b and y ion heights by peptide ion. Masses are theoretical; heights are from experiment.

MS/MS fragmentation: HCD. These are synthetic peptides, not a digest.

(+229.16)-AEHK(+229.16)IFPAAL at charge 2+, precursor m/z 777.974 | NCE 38
Peak: 132.102 / 2 <y1>
Peak: 203.139 / 4 <y2>
Peak: 274.176 / 2 <y3>
Peak: 301.207 / 13 <b1>
Peak: 371.229 / 18 <y4>
Peak: 430.250 / 25 <b2>
Peak: 518.297 / 6 <y5>
Peak: 519.329 / 70 <b5²⁺>
Peak: 567.309 / 14 <b3>
Peak: 592.863 / 100 <b6²⁺>
Peak: 641.390 / 14 <b7²⁺>
Peak: 676.908 / 35 <b8²⁺>
Peak: 712.427 / 14 <b9²⁺>
Peak: 924.567 / 11 <b4>
Peak: 988.639 / 2 <y7>
Peak: 1037.651 / 7 <b5>
Peak: 1125.698 / 3 <y8>
Peak: 1184.719 / 5 <b6>

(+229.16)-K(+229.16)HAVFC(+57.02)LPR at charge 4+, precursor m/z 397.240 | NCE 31
Peak: 136.589 / 1 <y2²⁺>
Peak: 175.119 / 15 <y1>
Peak: 242.167 / 11 <b2³⁺>
Peak: 265.846 / 8 <b3³⁺>
Peak: 272.172 / 31 <y2>
Peak: 273.147 / 1 <y4²⁺>
Peak: 294.218 / 6 <b1²⁺>
Peak: 298.869 / 3 <b4³⁺>
Peak: 346.681 / 2 <y5²⁺>
Peak: 362.747 / 72 <b2²⁺>
Peak: 385.256 / 19 <y3>
Peak: 398.266 / 100 <b3²⁺>
Peak: 447.800 / 52 <b4²⁺>
Peak: 521.334 / 19 <b5²⁺>
Peak: 545.286 / 38 <y4>
Peak: 587.428 / 2 <b1>
Peak: 601.349 / 5 <b6²⁺>
Peak: 692.355 / 33 <y5>
Peak: 791.423 / 2 <y6>

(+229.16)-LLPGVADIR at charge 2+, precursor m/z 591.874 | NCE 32
Peak: 175.119 / 7 <y1>
Peak: 288.203 / 100 <y2>
Peak: 343.254 / 14 <b1>
Peak: 456.338 / 26 <b2>
Peak: 610.413 / 2 <b4>
Peak: 709.481 / 3 <b5>
Peak: 727.410 / 11 <y7>
Peak: 780.518 / 2 <b6>
Peak: 840.494 / 4 <y8>
Peak: 895.545 / 40 <b7>
Peak: 1008.629 / 1 <b8>

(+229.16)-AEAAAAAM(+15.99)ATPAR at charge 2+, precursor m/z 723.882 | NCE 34
Peak: 175.119 / 100 <y1>
Peak: 301.207 / 50 <b1>
Peak: 343.209 / 57 <y3>
Peak: 430.250 / 79 <b2>
Peak: 444.257 / 10 <y4>
Peak: 501.287 / 41 <b3>
Peak: 515.294 / 16 <y5>
Peak: 572.324 / 48 <b4>
Peak: 643.361 / 53 <b5>
Peak: 714.398 / 54 <b6>
Peak: 785.435 / 68 <b7>
Peak: 804.403 / 13 <y8>
Peak: 932.471 / 11 <b8>
Peak: 946.477 / 14 <y10>
Peak: 1017.515 / 20 <y11>
Peak: 1104.556 / 25 <b10>
Peak: 1146.557 / 10 <y12>
Peak: 1272.646 / 13 <b12>

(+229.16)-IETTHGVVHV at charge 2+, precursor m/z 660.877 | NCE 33
Peak: 255.145 / 100 <y2>
Peak: 343.254 / 3 <b1>
Peak: 354.214 / 23 <y3>
Peak: 406.229 / 9 <b5²⁺>
Peak: 434.740 / 65 <b6²⁺>
Peak: 453.282 / 2 <y4>
Peak: 472.297 / 7 <b2>
Peak: 484.274 / 65 <b7²⁺>
Peak: 510.303 / 7 <y5>
Peak: 533.808 / 52 <b8²⁺>
Peak: 573.345 / 5 <b3>
Peak: 602.338 / 58 <b9²⁺>
Peak: 647.362 / 3 <y6>
Peak: 674.392 / 14 <b4>
Peak: 811.451 / 11 <b5>
Peak: 868.473 / 22 <b6>
Peak: 967.541 / 54 <b7>
Peak: 978.500 / 2 <y9>
Peak: 1066.609 / 57 <b8>

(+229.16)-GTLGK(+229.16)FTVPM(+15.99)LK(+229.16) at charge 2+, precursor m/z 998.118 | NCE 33
Peak: 376.276 / 71 <y1>
Peak: 388.239 / 21 <b2>
Peak: 489.360 / 29 <y2>
Peak: 501.323 / 21 <b3>
Peak: 558.345 / 7 <b4>
Peak: 582.363 / 14 <b7²⁺>
Peak: 631.897 / 36 <b8²⁺>
Peak: 733.448 / 100 <y4>
Peak: 747.960 / 7 <y9²⁺>
Peak: 832.516 / 7 <y5>
Peak: 915.603 / 43 <b5>
Peak: 933.564 / 14 <y6>
Peak: 1062.671 / 29 <b6>
Peak: 1080.632 / 7 <y7>
Peak: 1163.719 / 43 <b7>
Peak: 1262.787 / 100 <b8>

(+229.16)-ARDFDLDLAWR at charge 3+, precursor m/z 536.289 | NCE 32
Peak: 175.119 / 26 <y1>
Peak: 229.158 / 4 <b2²⁺>
Peak: 286.671 / 26 <b3²⁺>
Peak: 301.207 / 1 <b1>
Peak: 360.206 / 3 <b4²⁺>
Peak: 361.198 / 6 <y2>
Peak: 417.719 / 100 <b5²⁺>
Peak: 432.235 / 15 <y3>
Peak: 474.261 / 5 <b6²⁺>
Peak: 531.775 / 94 <b7²⁺>
Peak: 545.319 / 55 <y4>
Peak: 572.335 / 1 <b3>
Peak: 588.317 / 26 <b8²⁺>
Peak: 623.835 / 47 <b9²⁺>
Peak: 660.346 / 25 <y5>
Peak: 716.875 / 9 <b10²⁺>
Peak: 773.430 / 42 <y6>
Peak: 834.431 / 2 <b5>
Peak: 888.457 / 5 <y7>
Peak: 1035.526 / 9 <y8>
Peak: 1062.542 / 3 <b7>
Peak: 1150.553 / 2 <y9>
Peak: 1175.626 / 1 <b8>
Peak: 1246.663 / 6 <b9>